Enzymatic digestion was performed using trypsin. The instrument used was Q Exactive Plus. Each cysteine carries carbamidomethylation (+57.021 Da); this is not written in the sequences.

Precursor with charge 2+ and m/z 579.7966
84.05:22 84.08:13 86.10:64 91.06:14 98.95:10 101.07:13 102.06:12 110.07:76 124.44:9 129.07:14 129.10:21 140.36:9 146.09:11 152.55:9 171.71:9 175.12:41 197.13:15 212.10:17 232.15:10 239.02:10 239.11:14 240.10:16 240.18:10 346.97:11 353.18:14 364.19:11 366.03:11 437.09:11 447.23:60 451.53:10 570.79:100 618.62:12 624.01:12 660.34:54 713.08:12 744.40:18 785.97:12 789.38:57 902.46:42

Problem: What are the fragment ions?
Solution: y1 +R 175.12, y5 447.23, y7 +NV 660.34, y8 +E 789.38, y9 +I 902.46, b2-H2O 239.11, b2-NH3 240.10, b3-NH3 353.18, a1 101.07, precursor-H2O^2+ 570.79, int AG 129.07, Imm-E-H2O 84.05, Imm-L/I 86.10, Imm-E 102.06

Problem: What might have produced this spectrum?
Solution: QQIENVGSAGR
Confidence: firm

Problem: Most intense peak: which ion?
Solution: It is precursor-H2O^2+ at m/z 570.79: the whole peptide after loss of water.

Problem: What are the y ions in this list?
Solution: y1, y5, y7, y8 and y9.

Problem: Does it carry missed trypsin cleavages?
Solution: Count: 0.